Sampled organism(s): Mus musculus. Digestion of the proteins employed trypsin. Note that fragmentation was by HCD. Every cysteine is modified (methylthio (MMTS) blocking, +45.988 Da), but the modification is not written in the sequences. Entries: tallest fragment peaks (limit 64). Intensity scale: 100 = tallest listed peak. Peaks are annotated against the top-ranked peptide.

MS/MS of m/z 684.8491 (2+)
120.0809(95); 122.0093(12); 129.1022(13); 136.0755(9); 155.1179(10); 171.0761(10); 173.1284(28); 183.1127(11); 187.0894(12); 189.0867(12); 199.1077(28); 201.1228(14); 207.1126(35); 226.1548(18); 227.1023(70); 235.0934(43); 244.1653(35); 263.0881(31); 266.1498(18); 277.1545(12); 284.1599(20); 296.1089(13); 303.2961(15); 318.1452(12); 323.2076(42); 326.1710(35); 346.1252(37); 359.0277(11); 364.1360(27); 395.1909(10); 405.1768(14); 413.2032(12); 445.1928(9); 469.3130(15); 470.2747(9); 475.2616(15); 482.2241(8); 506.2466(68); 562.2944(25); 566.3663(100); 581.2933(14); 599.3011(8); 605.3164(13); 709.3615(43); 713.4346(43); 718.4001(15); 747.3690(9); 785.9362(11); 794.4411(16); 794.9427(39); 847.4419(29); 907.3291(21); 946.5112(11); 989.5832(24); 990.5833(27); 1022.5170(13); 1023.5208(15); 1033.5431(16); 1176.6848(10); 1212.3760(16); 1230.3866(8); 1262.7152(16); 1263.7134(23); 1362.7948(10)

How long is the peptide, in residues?
12 amino acid residues.

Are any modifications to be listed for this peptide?
None to report.

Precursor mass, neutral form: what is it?
1367.684 Da, which is the difference m/z − 1.00728 multiplied by 2.

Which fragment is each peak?
296.1089 [y2 +CK]; 506.2466 [y4 +PI]; 605.3164 [y5 +V]; 718.4001 [y6 +I]; 847.4419 [y7 +E]; 946.5112 [y8 +V]; 1033.5431 [y9 +S]; 189.0867 [b2 +ST]; 129.1022 [y1-H2O]; 171.0761 [b2-H2O]; 318.1452 [b3-H2O]; 405.1768 [b4-H2O]; 120.0809 [imm. F]

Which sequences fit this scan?
STFSVEIVPICK
Est. probability: 0.99